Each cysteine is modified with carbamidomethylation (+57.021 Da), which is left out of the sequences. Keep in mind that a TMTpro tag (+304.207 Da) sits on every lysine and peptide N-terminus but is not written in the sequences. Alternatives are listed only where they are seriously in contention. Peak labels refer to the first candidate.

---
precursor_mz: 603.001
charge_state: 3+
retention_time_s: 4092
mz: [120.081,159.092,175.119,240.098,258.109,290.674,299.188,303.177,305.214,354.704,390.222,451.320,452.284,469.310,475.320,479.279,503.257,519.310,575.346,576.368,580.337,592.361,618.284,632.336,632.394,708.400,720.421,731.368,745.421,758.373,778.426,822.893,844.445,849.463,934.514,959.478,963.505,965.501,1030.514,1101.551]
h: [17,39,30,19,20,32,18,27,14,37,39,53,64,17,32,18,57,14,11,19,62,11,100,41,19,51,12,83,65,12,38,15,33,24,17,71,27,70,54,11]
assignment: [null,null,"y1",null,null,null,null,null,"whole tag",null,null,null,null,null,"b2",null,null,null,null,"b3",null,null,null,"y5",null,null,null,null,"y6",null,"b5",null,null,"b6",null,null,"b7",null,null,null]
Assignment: GITSDANVLTNELR
Probability: 99%
PTMs: only the fixed ones
Chemical formula: C70[13C]7H132N20[15N]2O27
Calculated monoisotopic mass: 1805.9808 Da
Explained intensity: 21%
Bonds covered: 8 of 13
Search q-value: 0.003
Species: Mus musculus
Neutral mass: 1805.981 Da
Cleavage: one end was not made by the enzyme

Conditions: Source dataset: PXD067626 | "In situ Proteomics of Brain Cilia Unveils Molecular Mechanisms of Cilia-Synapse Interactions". The sample was taken from Mus musculus. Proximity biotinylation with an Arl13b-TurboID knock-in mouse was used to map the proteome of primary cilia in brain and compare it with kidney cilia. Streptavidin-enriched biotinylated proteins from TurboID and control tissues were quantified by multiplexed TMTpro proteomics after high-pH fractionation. The sample: extract: streptavidin-enriched biotinylated proteins; fraction: fraction 4. Proteins were cut into peptides with trypsin. For these spectra the fragmentation method was HCD.